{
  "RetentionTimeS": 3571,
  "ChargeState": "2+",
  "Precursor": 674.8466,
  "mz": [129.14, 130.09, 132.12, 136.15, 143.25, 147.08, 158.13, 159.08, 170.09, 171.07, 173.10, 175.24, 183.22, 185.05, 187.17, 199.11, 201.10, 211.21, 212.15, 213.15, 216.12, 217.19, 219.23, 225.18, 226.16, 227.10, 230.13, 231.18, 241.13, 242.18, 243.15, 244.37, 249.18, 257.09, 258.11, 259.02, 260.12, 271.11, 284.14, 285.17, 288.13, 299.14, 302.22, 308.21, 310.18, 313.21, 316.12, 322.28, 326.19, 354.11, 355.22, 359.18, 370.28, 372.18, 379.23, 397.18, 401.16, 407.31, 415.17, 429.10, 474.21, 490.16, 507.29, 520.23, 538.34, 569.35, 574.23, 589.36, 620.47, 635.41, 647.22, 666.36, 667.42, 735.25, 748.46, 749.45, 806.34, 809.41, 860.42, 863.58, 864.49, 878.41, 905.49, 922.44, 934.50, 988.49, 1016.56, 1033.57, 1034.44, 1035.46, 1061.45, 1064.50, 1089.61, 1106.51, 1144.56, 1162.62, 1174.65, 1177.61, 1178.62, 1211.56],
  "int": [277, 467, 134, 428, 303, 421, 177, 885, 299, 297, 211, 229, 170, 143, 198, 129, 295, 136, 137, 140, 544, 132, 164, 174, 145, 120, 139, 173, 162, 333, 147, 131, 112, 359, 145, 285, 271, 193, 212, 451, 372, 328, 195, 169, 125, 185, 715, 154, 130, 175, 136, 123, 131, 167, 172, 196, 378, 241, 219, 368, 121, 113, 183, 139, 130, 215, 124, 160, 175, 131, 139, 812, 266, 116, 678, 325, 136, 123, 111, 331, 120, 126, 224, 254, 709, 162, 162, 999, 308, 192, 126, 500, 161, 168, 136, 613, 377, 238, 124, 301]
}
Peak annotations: none
Proposed peptide: unidentified
Measured neutral mass: 1347.679 Da

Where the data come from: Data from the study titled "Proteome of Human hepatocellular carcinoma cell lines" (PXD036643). The biological material was derived from Homo sapiens. Proteins were cut into peptides with trypsin. MS instrument: Q Exactive HF | fragmentation: HCD. Fragment m/z values are accurate only to about 0.5.